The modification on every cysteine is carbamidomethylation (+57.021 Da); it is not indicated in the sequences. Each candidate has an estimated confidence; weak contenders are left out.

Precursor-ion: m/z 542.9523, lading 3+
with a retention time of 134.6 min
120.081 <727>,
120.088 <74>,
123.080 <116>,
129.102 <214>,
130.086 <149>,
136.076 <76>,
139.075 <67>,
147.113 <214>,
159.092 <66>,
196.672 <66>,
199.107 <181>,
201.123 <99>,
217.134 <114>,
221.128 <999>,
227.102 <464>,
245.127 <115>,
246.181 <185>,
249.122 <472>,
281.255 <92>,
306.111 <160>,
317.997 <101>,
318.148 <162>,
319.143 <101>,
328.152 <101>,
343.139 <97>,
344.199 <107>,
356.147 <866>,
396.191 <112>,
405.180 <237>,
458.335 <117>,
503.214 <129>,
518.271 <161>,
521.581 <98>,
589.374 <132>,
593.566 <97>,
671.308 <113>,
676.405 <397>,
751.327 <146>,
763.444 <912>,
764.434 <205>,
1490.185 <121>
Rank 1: TFFPEEISSMVLVK
Assignment confidence: confident
Modified residues: none | Formula: C76H119N15O22S | Calculated monoisotopic mass: 1625.8375 Da | Mass error: -1.5 ppm | Share of listed intensity explained: 81% | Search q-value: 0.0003 | Stretches of unproven order: T1-F2, P4-E6, V11-L12
Fragment matches: {"y1": 147.11, "y2": 246.18, "y4": 458.34, "y5": 589.37, "y6": 676.41, "y7": 763.44, "b2": 249.12, "b3": 396.19, "b6": 751.33, "y1-H2O": 129.10, "y1-NH3": 130.09, "a2": 221.13, "int PE-CO": 199.11, "int IS": 201.12, "int FP-CO": 217.13, "int PE": 227.10, "int FP": 245.13, "int SSM": 306.11, "int SMV": 318.15, "int MVL": 344.20, "int PEE": 356.15, "int SSMV": 405.18, "int FPEE": 503.21, "imm F": 120.08}

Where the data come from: Taxon: Mytilus edulis. Conditions of this sample: material: digestive gland mitochondria; extract: phosphoprotein enrichment; treatment: hypoxia-reoxygenation (10 min anoxia, 15 min reoxygenation). Proteolytic enzyme: trypsin. The mass spectrometer was Q Exactive.